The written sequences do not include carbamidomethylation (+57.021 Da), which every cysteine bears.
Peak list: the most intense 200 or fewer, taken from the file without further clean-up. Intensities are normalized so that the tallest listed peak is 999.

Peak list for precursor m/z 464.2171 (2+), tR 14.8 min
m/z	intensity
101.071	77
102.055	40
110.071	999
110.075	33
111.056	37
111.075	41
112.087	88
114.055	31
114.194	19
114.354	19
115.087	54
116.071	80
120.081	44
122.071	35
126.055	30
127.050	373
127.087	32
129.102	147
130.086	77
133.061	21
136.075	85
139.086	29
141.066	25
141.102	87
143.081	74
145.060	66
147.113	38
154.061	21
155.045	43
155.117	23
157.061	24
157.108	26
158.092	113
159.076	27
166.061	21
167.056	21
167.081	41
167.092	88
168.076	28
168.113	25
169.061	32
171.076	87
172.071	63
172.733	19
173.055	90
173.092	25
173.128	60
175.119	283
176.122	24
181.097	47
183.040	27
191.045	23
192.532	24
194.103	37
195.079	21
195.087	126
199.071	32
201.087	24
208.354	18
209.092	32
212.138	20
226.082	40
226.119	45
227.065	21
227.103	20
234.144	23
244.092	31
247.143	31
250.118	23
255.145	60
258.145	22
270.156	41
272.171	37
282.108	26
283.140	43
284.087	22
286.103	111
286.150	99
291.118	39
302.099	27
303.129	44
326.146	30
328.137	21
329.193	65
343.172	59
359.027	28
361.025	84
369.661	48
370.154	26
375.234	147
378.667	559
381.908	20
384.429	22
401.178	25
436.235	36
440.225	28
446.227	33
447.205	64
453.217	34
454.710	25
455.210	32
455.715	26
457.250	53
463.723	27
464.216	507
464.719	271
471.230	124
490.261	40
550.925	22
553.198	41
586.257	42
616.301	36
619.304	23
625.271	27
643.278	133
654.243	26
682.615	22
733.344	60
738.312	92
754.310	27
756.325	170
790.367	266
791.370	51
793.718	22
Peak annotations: 102.06 Imm-E, 110.07 Imm-H, 111.08 Imm-H isotope, 112.09 Imm-R-NH3, 157.11 y1-H2O, 158.09 y1-NH3, 167.09 a2, 175.12 y1, 176.12 y1 isotope, 195.09 b2, 291.12 b3-H2O, 375.23 y3, 455.21 prec-H2O++, 455.72 prec-H2O++ isotope, 464.22 prec++, 464.72 prec++ isotope, 490.26 y4, 553.20 b5, 619.30 y5, 654.24 b6, 733.34 y6, 790.37 y7, 791.37 y7 isotope
Possible identities:
1) HGNEDTVR, secure
Modified residues: none | Error: -1.0 ppm | Cleavages seen: 7 of 7 | Protein's organism: Brugia malayi | Observed mass: 926.420 Da | Stretches of unproven order: none

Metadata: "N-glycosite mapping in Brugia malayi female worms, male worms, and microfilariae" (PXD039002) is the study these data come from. Sampled organism(s): Brugia malayi. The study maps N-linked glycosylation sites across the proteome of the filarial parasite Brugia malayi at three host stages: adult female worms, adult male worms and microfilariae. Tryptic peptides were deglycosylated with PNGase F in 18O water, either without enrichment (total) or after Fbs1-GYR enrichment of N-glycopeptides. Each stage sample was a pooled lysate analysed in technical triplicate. Sample details: material: microfilariae; time: microfilariae; treatment: PNGase F deglycosylation in 18O water; extract: total tryptic peptides (no enrichment). Enzyme used for proteolysis: trypsin. Acquisition details: instrument Q Exactive, fragmentation HCD.